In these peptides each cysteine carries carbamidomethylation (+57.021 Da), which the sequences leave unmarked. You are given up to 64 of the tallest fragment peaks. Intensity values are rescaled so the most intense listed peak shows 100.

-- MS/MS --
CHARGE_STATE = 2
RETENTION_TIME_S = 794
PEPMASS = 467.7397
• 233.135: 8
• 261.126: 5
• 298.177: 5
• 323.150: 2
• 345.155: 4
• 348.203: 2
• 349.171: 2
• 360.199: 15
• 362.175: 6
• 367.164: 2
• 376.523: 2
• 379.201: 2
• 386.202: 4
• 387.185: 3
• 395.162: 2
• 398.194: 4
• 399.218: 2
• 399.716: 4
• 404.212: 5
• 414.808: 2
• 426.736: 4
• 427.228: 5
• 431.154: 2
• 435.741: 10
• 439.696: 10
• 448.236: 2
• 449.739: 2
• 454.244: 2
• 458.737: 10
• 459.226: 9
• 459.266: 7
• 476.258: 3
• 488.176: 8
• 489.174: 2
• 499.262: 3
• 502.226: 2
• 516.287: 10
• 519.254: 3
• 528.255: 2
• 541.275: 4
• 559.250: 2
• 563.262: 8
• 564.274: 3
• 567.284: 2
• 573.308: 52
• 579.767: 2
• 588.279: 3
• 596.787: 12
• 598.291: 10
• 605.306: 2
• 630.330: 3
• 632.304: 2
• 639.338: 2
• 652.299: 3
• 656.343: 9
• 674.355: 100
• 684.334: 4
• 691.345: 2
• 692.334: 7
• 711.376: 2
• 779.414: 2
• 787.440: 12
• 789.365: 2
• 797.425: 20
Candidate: M(ox)LTGGVGAGR [99%]
Modified residues: oxidation on M1; Molecular formula: C37H67N13O13S; Neutral mass: 933.465 Da; Residues whose order the peaks leave open: A8-R10
Assigned peaks:
y4+	360.20
y5+ +V	459.27
y6+ +G	516.29
y7+ +G	573.31
y8+ +T	674.36
y9+ +L	787.44
b2+ +M(ox)L	261.13
b3+ +T	362.18
b7+	632.30
y6-NH3+	499.26
y8-H2O+	656.34
b3-CH4SO+	298.18
parent-CH4SO++	435.74
parent-H2O++	458.74
parent-NH3++	459.23

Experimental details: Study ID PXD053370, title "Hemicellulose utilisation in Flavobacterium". Species of origin: Flavobacterium sp. F52. The sample: strain: DSM2064 (UW101); material: whole cells; medium: minimal A medium with xyloglucan. Protease used: trypsin. Instrument: Orbitrap Fusion.